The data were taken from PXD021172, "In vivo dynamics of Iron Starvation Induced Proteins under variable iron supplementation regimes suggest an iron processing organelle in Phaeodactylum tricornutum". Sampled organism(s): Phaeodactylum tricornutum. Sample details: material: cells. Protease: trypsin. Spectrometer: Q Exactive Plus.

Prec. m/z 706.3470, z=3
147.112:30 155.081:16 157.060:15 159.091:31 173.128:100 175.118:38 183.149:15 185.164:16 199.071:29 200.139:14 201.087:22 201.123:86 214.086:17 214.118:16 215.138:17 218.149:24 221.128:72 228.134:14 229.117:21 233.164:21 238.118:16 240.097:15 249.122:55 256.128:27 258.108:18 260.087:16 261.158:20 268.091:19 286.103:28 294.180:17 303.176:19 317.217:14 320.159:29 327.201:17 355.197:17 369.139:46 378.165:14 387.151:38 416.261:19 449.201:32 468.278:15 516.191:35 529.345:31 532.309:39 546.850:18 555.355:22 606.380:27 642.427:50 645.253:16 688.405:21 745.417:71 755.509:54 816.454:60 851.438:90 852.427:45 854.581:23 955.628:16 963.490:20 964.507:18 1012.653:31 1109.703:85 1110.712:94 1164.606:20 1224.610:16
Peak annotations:
y2-NH3	201.12
y9	745.42
y10	816.45
y6	532.31
b4-H2O	387.15
b5-H2O	516.19
y1	147.11
b2-H2O	199.07
b3-H2O	286.10
y2	218.15
y8	688.41
y11	963.49
int(LVN)	327.20
y13	1224.61
int(GGV)	214.12
y2-H2O	200.14
y3	317.22
int(TEF)	378.17
int(GAV)	228.13
Suggested sequence: (+42.01)-SSSTEFLVNFM(+15.99)AGGVSGAVAK
Reliability: probable
Formula: C92H145N23O32S; Theoretical neutral mass: 2116.0147 Da; Error: +2.1 ppm; Intensity explained: 29%; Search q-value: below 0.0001; Observed mass: 2116.019 Da